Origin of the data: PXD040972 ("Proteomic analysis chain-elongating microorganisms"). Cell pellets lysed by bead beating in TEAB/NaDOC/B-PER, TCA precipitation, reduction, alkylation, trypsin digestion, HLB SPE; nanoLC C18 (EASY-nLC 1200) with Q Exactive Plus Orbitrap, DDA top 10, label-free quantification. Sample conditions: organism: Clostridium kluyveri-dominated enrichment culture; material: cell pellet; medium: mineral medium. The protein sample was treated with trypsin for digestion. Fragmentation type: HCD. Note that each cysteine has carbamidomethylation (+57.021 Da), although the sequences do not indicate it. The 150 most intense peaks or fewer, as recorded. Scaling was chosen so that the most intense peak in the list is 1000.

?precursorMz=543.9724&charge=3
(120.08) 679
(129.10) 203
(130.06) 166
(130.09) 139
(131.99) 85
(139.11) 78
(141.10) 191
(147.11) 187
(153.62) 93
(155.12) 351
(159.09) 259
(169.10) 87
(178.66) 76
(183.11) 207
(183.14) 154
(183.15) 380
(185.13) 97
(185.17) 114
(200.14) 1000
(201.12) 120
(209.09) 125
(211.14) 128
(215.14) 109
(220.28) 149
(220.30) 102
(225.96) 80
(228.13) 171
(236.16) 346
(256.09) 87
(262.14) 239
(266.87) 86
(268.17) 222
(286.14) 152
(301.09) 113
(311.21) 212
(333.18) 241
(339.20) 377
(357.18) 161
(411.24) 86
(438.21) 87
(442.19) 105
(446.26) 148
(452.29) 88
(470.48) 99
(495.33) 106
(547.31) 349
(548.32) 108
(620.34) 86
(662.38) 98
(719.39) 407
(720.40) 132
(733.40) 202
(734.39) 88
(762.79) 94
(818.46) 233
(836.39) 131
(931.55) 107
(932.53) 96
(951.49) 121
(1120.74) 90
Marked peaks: 120.08 is imm F, 129.10 is y1-H2O, 130.09 is y1-NH3, 147.11 is y1, 159.09 is imm W, 200.14 is a2, 228.13 is b2, 262.14 is y2, 268.17 is internal PLG, 333.18 is y3, 339.20 is internal PLGA, 446.26 is y4, 452.29 is internal PLGAI, 547.31 is y5, 733.40 is y6, 734.39 is y6 iso1, 951.49 is y8
Rank 1: NIPLGAIAFWTLADK [very high, 99%]
Modified residues: none
Explained intensity: 44%
Bonds covered: 8 of 14
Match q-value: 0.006